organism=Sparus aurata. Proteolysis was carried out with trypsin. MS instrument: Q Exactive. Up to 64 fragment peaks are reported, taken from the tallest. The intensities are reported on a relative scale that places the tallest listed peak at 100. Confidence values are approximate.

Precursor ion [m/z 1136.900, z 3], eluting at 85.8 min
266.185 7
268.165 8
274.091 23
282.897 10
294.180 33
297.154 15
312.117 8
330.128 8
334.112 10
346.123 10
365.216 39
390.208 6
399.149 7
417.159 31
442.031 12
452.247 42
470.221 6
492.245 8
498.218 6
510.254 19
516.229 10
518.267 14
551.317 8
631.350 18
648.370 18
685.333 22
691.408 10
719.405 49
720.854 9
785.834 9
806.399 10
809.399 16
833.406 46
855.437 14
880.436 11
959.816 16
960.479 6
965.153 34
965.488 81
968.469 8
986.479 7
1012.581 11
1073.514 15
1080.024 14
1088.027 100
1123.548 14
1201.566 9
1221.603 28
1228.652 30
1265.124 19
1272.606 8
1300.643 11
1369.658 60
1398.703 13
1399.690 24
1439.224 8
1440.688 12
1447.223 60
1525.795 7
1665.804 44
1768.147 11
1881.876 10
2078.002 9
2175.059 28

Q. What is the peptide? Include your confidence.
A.
- VSEEAPPVASPVAPPVSEPQAPAQSMSHIQQSR (confidence 99%)

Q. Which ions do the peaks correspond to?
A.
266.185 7 n/a
268.165 8 PVA internal
274.091 23 n/a
282.897 10 n/a
294.180 33 PPV internal
297.154 15 PQA internal
312.117 8 EEA-H2O internal
330.128 8 EEA internal
334.112 10 n/a
346.123 10 SEE internal
365.216 39 APPV internal
390.208 6 y3
399.149 7 n/a
417.159 31 SEEA internal
442.031 12 n/a
452.247 42 PPVAS internal
470.221 6 n/a
492.245 8 n/a
498.218 6 b5-H2O
510.254 19 PPVSE internal
516.229 10 b5
518.267 14 y4
551.317 8 PVASPV internal
631.350 18 y5
648.370 18 n/a
685.333 22 y12^2+
691.408 10 n/a
719.405 49 n/a
720.854 9 y13^2+
785.834 9 n/a
806.399 10 n/a
809.399 16 b8
833.406 46 y15^2+
855.437 14 y7
880.436 11 b9
959.816 16 n/a
960.479 6 n/a
965.153 34 n/a
965.488 81 n/a
968.469 8 y8-H2O
986.479 7 y8
1012.581 11 n/a
1073.514 15 y9
1080.024 14 n/a
1088.027 100 y20^2+
1123.548 14 y21^2+
1201.566 9 y10
1221.603 28 y23^2+
1228.652 30 n/a
1265.124 19 y24^2+
1272.606 8 y11
1300.643 11 y25^2+
1369.658 60 y12
1398.703 13 y27^2+
1399.690 24 n/a
1439.224 8 n/a
1440.688 12 y13
1447.223 60 y28^2+
1525.795 7 n/a
1665.804 44 y15
1768.147 11 n/a
1881.876 10 y17
2078.002 9 y19
2175.059 28 y20

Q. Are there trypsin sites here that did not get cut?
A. Zero.

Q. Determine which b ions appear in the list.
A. b5, b8 and b9.

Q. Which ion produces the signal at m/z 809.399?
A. You are looking at b8 at m/z 809.399, which corresponds to the first 8 residues (VSEEAPPV), charge 1+.

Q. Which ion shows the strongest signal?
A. Peak at m/z 1088.027, assigned y20^2+: the last 20 residues (PPVSEPQAPAQSMSHIQQSR), charge 2+.